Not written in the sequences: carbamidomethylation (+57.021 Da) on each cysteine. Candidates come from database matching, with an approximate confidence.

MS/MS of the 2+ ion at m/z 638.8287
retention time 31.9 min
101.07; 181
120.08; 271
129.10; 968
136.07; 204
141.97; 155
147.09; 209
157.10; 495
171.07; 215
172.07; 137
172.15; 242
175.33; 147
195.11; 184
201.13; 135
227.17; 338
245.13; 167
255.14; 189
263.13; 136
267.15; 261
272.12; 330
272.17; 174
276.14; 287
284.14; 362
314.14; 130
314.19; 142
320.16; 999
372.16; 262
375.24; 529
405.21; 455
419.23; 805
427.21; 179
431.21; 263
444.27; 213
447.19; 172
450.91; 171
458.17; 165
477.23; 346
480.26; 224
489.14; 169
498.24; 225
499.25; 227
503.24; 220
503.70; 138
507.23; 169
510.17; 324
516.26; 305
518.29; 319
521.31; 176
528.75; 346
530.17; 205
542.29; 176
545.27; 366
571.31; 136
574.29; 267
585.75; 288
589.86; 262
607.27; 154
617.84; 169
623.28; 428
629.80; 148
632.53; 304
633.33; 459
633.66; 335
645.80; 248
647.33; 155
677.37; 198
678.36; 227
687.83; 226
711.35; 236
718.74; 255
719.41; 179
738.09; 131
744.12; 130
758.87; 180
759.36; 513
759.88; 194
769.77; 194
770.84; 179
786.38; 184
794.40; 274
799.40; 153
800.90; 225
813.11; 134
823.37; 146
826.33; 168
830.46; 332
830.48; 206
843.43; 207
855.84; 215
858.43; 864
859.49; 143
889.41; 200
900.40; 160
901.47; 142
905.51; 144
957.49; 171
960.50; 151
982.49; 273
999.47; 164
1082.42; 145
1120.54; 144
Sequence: (+43.01)-IYVVDVGSEPR (prob. 0.90)
Modified residues: carbamylation on the N-terminus; Monoisotopic mass: 1275.6459 Da; Precursor mass error: -2.4 ppm; Source protein: Methanethiol oxidase (SELENBP1, Q13228); Residues: 104-114
Labelled peaks: 320.16 -> b2, 129.10 -> a1, 858.43 -> y8, 419.23 -> b3, 759.36 -> y7, 157.10 -> b1, 633.33 -> b5, 545.27 -> y5, 272.12 -> internal DVG, 518.29 -> b4, 136.07 -> immonium Y, 255.14 -> y2-17, 272.17 -> y2, 957.49 -> y9, 1120.54 -> y10

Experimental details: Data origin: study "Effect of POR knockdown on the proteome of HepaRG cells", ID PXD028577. Sample origin: Homo sapiens. Sample details: strain: HepaRG; material: differentiated HepaRG cells; genotype: vector control. Proteolysis was carried out with trypsin. MS used: 6550 iFunnel Q-TOF LC/MS.